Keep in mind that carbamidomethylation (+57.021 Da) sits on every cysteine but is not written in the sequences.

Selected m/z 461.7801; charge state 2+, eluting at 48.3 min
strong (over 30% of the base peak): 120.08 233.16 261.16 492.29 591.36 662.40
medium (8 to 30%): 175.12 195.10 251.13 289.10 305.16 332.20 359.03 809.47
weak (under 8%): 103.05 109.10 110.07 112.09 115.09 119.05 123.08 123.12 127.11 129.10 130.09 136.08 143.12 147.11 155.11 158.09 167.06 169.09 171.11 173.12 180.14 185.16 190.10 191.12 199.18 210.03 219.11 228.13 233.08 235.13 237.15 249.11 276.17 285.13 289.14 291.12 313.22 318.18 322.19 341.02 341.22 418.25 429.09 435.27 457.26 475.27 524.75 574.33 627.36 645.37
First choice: LFAVGLFR
Assignment confidence: very strong
Next best: none
PTMs: none
Bonds covered: 7 of 7
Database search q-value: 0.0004
Neutral mass: 921.546 Da
Order taken from the database: none
Fragment annotation: Imm-R-17 (112.09), Imm-F (120.08), int(AV-28) (143.12), y1-17 (158.09), int(AV) (171.11), y1 (175.12), int(FA-28) (191.12), int(FA) (219.11), int(AVG) (228.13), a2 (233.16), b2 (261.16), y2-17 (305.16), int(FAV) (318.18), y2 (322.19), b3 (332.20), int(AVGL) (341.22), y3-17 (418.25), y3 (435.27), y4-17 (475.27), y4 (492.29), y5-17 (574.33), y5 (591.36), y6-17 (645.37), y6 (662.40), y7 (809.47)

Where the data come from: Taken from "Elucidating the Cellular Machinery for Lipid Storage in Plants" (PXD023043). The sample comes from Nicotiana benthamiana. Sample conditions: material: leaf GFP affinity capture eluate; extract: GFP-Trap pull-down, in-gel trypsin digest. The digestion used trypsin. Source instrument: Q Exactive.